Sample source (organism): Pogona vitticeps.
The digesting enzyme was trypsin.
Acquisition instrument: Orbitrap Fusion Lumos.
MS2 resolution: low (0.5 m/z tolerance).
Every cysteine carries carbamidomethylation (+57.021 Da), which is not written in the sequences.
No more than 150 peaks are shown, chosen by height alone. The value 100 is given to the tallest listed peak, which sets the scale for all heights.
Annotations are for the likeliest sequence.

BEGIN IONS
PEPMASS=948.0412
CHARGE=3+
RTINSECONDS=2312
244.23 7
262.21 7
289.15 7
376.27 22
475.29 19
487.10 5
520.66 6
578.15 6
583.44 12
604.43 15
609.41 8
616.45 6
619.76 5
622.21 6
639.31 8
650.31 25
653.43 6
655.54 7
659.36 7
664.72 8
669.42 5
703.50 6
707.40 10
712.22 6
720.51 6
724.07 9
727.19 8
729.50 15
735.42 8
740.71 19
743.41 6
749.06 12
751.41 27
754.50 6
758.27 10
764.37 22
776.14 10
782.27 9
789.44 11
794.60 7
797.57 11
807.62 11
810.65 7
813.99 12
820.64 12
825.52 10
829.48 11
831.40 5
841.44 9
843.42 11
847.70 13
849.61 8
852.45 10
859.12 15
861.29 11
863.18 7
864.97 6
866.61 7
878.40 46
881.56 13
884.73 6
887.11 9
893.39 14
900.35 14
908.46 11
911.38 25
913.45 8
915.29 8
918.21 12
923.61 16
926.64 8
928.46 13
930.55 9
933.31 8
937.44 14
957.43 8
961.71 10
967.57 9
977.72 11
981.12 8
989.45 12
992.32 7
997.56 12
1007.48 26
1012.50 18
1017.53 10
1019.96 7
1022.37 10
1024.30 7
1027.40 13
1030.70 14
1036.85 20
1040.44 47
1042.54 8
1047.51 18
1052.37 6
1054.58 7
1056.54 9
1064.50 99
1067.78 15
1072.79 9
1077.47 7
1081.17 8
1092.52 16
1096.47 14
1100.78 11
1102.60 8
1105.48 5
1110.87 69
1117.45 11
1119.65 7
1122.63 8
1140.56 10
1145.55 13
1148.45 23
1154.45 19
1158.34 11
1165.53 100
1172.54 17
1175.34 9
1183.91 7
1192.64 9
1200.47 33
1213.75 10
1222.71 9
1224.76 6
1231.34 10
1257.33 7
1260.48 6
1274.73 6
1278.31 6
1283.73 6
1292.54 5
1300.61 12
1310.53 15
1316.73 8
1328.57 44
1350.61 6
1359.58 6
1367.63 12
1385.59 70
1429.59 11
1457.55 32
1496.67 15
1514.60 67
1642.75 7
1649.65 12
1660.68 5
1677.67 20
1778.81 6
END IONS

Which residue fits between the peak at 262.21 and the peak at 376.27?
With a residue mass of 114.04, asparagine (N) matches the gap of 114.06.

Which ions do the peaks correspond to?
y2 +SR at 262.21, y3 +N at 376.27, y4 +V at 475.29, y5 +E at 604.43, y6 +C at 764.37, y7 +N at 878.40, y8 +E at 1007.48, y9 +G at 1064.50, y10 +T at 1165.53, y10(2+) at 583.44, y12 +GY at 1385.59, y14 +QE at 1642.75, b6 at 650.31, b7 +T at 751.41, b8 +C at 911.38, b9 +E at 1040.44, b10 +C at 1200.47, b12 +QE at 1457.55, b12(2+) at 729.50, b14 +GY at 1677.67, b15 +T at 1778.81, y8-H2O at 989.45, y10-NH3 at 1148.45, y12-H2O at 1367.63, y16-H2O(2+) at 957.43, b14-NH3 at 1660.68, b19-H2O(2+) at 1110.87, b11(2+) or y11(2+) at 664.72, b13(2+) or y13(2+) at 758.27, b11-H2O or y11-H2O at 1310.53, y11 or b11 at 1328.57, y13-H2O or b13-H2O at 1496.67, y13 or b13 at 1514.60

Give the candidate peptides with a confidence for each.
1) SREGGYTCECQEGYTGENCEVNSR | secure